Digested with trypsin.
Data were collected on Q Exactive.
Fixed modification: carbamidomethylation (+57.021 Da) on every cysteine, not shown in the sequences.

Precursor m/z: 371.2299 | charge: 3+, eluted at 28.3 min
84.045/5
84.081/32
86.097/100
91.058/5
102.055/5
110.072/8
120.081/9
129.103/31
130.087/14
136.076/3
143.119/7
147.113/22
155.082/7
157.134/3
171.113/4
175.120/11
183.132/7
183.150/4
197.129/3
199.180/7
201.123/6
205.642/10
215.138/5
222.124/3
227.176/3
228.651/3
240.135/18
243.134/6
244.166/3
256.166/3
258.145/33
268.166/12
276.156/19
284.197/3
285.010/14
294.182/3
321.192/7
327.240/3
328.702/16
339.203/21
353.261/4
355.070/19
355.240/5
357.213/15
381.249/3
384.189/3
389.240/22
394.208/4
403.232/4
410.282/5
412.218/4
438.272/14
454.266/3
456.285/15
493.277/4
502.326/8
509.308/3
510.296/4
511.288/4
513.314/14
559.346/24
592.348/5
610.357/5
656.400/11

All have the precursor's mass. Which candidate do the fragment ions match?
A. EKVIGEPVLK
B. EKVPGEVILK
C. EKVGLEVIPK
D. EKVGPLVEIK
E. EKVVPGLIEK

Which one? E, EKVVPGLIEK. b and y ions that find a matching peak: 3 for A, 5 for B, 4 for C, 5 for D and 11 for E.

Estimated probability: 99%
Ion assignments:
84.045	immonium E-H2O
84.081	immonium K-NH3
86.097	immonium L/I
102.055	a1
129.103	y1-H2O
130.087	y1-NH3
143.119	int. GL-CO
147.113	y1
155.082	int. PG
171.113	int. GL
197.129	int. VP
199.180	int. LI-CO
215.138	int. IE-CO
227.176	int. LI
240.135	b2-H2O
243.134	int. IE
258.145	b2
268.166	b5-H2O++
276.156	y2
284.197	int. GLI
327.240	int. KVV
328.702	y6++
339.203	b3-H2O
357.213	b3
381.249	int. PGLI
389.240	y3
438.272	b4-H2O
456.285	b4
502.326	y4
510.296	int. PGLIE
559.346	y5
592.348	b6-H2O
610.357	b6
656.400	y6